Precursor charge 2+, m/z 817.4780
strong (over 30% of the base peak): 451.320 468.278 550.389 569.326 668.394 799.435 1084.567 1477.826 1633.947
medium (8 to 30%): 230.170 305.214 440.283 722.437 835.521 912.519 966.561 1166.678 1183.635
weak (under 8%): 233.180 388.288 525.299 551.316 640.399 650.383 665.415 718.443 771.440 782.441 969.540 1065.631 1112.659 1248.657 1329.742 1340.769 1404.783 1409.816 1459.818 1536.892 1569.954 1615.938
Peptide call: [TMTpro]-YTVMLGDVK[TMTpro] (firm)
Modifications: a TMTpro tag on the N-terminus and a TMTpro tag on K9
Formula: C62[13C]14H126N12[15N]4O20S
Calculated monoisotopic mass: 1632.9406 Da
Matched intensity: 72%
Bond coverage: 8 of 8
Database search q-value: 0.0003
Neutral mass: 1632.941 Da
Peak annotations: 451.320 y1 | 550.389 y2 | 665.415 y3 | 722.437 y4 | 835.521 y5 | 966.561 y6 | 1065.631 y7 | 1166.678 y8 | 468.278 b1 | 569.326 b2 | 668.394 b3 | 799.435 b4 | 912.519 b5 | 969.540 b6 | 1084.567 b7 | 1183.635 b8 | 551.316 b2-H2O | 650.383 b3-H2O | 440.283 a1 | 640.399 a3 | 771.440 a4 | 1633.947 prec | 305.214 tag ion

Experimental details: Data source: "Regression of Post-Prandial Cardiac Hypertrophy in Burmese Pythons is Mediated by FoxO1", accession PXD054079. Biological source: Python bivittatus. Conditions of this sample: material: heart ventricle tissue; mixed: pooled feeding timepoints (TMT multiplex). Cleaved with trypsin. For these measurements the instrument was Q Exactive HF-X. Fragment peaks have been charge-reduced to 1+ wherever their charge could be determined.